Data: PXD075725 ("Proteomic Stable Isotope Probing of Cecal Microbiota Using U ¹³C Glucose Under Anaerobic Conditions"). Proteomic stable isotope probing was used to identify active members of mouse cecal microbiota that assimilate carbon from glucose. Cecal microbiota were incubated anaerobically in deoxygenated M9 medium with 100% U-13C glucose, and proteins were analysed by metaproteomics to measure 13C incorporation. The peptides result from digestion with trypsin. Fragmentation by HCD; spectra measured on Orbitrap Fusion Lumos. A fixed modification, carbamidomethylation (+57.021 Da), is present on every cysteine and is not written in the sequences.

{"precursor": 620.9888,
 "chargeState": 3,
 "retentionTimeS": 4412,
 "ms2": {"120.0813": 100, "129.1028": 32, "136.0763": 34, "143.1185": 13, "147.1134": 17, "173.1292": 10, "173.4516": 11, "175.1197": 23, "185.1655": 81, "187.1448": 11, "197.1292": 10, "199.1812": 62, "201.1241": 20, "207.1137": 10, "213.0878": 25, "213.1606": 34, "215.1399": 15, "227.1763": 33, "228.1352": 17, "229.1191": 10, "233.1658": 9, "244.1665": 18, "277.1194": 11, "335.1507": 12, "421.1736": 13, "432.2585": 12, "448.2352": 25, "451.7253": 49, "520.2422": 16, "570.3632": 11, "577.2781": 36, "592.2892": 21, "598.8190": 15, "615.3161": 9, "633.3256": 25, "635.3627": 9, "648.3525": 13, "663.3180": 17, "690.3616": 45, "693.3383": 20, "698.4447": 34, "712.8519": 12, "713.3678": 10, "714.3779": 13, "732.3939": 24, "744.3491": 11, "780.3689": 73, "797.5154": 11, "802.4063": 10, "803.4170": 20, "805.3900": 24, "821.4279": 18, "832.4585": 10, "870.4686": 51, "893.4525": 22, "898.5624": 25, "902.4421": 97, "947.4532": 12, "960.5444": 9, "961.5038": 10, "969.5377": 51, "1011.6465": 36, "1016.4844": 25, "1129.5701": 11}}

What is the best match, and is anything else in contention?
1) VLSGFEVLNPDLEICR, 0.99

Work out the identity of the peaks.
120.08 is imm F; 902.44 is y7; 185.17 is a2; 451.73 is y7^2; 690.36 is y5; 577.28 is y4; 213.16 is b2; 448.24 is y3; 1016.48 is y8; 633.33 is b6; 213.09 is int(PD); 732.39 is b7; 805.39 is y6; 175.12 is y1; 201.12 is int(LS); 228.14 is int(LN); 714.38 is b7-18; 421.17 is int(SGFE); 335.15 is y2; 277.12 is int(FE); 1129.57 is y9; 229.12 is int(EV); 173.13 is int(LS-28); 615.32 is p-17^3